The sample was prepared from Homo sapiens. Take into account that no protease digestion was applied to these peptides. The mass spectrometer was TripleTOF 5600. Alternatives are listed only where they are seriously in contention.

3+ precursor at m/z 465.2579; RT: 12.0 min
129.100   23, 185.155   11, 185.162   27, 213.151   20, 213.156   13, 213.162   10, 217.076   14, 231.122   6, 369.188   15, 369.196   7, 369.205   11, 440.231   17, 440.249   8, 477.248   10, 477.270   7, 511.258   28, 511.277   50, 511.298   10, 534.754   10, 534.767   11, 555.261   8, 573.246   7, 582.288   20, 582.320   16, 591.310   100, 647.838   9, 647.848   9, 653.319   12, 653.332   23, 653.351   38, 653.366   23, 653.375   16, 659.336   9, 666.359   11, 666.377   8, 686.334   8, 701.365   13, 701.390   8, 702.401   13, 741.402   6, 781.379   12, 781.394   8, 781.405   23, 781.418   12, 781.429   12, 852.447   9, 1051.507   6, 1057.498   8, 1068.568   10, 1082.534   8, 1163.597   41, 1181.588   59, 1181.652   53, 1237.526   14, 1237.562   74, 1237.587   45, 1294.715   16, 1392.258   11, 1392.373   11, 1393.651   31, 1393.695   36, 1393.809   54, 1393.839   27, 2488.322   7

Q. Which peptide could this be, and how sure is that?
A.
1. VLLDTAQAAAAGHR, secure

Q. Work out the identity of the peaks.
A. a2 at 185.162, b2 at 213.162, y3 at 369.196, y4 at 440.231, y10²⁺ at 477.248, y5 at 511.277, y11²⁺ at 534.767, y12-H2O²⁺ at 582.288, y6 at 582.320, y12²⁺ at 591.310, y13²⁺ at 647.848, y7 at 653.351, b7 at 741.402, y8 at 781.405, y9 at 852.447, y11-NH3 at 1051.507, y12-H2O at 1163.597, y12 at 1181.588, y13 at 1294.715

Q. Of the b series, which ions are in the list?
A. b2 and b7.

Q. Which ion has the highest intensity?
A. m/z 591.310, ion y12²⁺, the last 12 residues (LDTAQAAAAGHR), charge 2+.

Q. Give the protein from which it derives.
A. Lysosomal alpha-mannosidase (MAN2B1, O00754), residues 844 to 857.

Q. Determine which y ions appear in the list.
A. y3, y4, y5, y6, y7, y8, y9, y10, y11, y12 and y13.